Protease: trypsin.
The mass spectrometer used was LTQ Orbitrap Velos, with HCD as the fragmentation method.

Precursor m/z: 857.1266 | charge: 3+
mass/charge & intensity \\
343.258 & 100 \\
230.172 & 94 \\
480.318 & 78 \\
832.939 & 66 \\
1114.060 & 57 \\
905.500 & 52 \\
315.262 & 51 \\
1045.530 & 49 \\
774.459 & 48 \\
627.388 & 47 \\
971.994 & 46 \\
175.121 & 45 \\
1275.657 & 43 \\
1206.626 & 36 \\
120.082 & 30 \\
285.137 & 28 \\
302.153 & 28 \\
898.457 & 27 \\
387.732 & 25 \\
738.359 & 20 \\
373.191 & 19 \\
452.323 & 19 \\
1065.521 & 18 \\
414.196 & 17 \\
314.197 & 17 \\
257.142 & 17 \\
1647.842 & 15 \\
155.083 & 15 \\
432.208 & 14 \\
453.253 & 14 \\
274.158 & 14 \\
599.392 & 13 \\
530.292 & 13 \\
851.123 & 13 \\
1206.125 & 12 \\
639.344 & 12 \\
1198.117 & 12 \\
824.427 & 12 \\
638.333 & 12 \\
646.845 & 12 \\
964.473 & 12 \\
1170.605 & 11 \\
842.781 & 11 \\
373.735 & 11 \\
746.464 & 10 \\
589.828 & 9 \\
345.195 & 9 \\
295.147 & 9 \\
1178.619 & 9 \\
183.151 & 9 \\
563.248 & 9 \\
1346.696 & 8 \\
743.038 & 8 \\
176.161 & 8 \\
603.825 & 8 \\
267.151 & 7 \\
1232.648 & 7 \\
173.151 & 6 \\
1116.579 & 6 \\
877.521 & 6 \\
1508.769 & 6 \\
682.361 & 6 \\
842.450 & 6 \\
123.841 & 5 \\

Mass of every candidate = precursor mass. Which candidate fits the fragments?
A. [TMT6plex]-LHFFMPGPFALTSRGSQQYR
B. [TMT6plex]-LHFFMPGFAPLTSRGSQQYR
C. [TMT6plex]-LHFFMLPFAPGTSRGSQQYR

Choose B, [TMT6plex]-LHFFMPGFAPLTSRGSQQYR.

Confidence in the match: 99%
Marked peaks: 120.082 [immonium F] | 155.083 [int PG] | 175.121 [y1] | 230.172 [intact tag] | 257.142 [int HF-CO] | 267.151 [int FF-CO] | 285.137 [int HF] | 295.147 [int FF] | 302.153 [int PGF] | 314.197 [b3++] | 315.262 [a1] | 343.258 [b1] | 373.191 [int PGFA] | 387.732 [b4++] | 432.208 [int HFF] | 452.323 [a2] | 453.253 [b5++] | 480.318 [b2] | 530.292 [b7++] | 563.248 [int HFFM] | 599.392 [a3] | 603.825 [b8++] | 627.388 [b3] | 638.333 [y11-NH3++] | 639.344 [b9++] | 646.845 [y11++] | 682.361 [y12++] | 738.359 [y6] | 743.038 [y19+++] | 746.464 [a4] | 774.459 [b4] | 824.427 [y15-NH3++] | 832.939 [y15++] | 851.123 [precursor-H2O+++] | 898.457 [y16++] | 905.500 [b5] | 964.473 [y8-NH3] | 971.994 [y17++] | 1045.530 [y18++] | 1065.521 [y9-NH3] | 1114.060 [y19++] | 1198.117 [b19++] | 1275.657 [y11-NH3] | 1346.696 [y12-NH3] | 1647.842 [y15-NH3]